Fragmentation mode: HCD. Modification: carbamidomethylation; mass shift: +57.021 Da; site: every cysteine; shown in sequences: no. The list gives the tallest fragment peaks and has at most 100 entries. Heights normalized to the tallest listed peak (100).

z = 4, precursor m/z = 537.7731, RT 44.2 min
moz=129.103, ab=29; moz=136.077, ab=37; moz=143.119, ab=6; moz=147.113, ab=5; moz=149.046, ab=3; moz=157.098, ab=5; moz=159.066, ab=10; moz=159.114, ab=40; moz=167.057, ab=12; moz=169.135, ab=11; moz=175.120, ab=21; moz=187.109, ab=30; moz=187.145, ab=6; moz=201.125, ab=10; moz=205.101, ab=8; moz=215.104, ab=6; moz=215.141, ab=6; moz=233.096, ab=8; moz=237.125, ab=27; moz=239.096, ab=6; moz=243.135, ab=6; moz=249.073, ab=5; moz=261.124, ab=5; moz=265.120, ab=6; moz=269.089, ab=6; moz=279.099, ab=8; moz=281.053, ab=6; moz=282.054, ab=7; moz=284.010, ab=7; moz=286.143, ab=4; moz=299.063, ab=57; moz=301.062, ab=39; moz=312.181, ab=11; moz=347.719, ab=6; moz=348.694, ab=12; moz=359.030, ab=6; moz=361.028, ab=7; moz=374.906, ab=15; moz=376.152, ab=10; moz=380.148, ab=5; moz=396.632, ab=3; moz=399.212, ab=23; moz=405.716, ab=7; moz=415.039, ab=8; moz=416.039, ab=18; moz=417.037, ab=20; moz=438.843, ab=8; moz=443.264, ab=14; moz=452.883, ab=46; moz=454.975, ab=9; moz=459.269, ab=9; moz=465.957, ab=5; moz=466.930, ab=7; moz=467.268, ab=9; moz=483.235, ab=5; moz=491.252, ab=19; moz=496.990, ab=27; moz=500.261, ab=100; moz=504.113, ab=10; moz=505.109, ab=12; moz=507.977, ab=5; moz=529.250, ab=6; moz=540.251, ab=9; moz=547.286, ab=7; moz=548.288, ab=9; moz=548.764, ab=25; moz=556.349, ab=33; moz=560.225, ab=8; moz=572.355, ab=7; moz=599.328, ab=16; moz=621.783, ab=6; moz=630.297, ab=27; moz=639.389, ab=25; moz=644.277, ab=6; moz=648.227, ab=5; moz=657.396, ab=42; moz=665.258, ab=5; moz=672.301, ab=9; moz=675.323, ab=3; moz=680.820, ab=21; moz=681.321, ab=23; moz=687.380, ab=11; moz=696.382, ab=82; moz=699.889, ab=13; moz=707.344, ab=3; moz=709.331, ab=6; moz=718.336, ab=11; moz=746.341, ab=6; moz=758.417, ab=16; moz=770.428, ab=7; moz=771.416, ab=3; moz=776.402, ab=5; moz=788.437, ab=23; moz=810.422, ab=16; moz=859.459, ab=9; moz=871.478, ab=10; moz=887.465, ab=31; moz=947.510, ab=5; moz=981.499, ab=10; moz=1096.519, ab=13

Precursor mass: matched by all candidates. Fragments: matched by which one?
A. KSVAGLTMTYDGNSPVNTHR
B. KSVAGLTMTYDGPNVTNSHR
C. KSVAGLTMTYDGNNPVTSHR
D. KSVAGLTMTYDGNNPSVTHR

Best fit: C

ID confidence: 0.99
Ion assignments: 136.077: immonium Y, 159.114: internal SV-CO, 175.120: y1+, 187.109: internal SV, 187.145: internal LT-CO, 201.125: internal VT, 205.101: internal TM-CO, 215.141: internal LT, 233.096: internal TM, 237.125: internal TY-CO, 265.120: internal TY, 279.099: internal YD, 312.181: y2+, 348.694: y6++, 380.148: internal TYD, 399.212: y3+, 405.716: y7++, 443.264: b5+, 483.235: y4-NH3+, 491.252: y9++, 500.261: y4+, 540.251: y10-NH3++, 548.764: y10++, 556.349: b6+, 599.328: y5+, 621.783: y11-NH3++, 630.297: y11++, 639.389: b7-H2O+, 657.396: b7+, 672.301: y12-NH3++, 680.820: y12++, 681.321: y12++ iso1, 696.382: y6+, 718.336: b14-NH3++, 746.341: y13++, 770.428: b8-H2O+, 771.416: b8-NH3+, 788.437: b8+, 810.422: y7+, 871.478: b9-H2O+, 981.499: y9+, 1096.519: y10+